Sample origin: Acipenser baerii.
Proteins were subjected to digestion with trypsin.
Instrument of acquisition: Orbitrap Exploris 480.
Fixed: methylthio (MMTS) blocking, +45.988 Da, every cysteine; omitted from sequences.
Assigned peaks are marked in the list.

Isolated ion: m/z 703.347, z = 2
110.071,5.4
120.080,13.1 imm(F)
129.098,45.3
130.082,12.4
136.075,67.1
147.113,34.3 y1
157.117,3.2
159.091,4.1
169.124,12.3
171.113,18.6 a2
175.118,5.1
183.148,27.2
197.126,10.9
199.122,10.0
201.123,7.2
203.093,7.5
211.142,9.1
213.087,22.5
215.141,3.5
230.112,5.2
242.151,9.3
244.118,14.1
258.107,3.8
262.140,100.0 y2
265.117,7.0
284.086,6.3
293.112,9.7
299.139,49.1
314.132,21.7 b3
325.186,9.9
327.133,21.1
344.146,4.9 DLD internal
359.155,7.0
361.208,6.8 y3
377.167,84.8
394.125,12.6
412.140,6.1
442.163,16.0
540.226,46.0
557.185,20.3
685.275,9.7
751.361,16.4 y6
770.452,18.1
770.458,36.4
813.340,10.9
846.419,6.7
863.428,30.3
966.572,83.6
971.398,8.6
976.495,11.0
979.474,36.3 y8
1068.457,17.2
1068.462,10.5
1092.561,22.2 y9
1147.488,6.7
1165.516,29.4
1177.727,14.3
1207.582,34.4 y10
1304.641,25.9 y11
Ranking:
#1 TPDLDLDQFVDK (0.99)
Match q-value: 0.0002 | Observed mass: 1404.679 Da | Order not fixed by the main ion series: D5-L6, D7-F9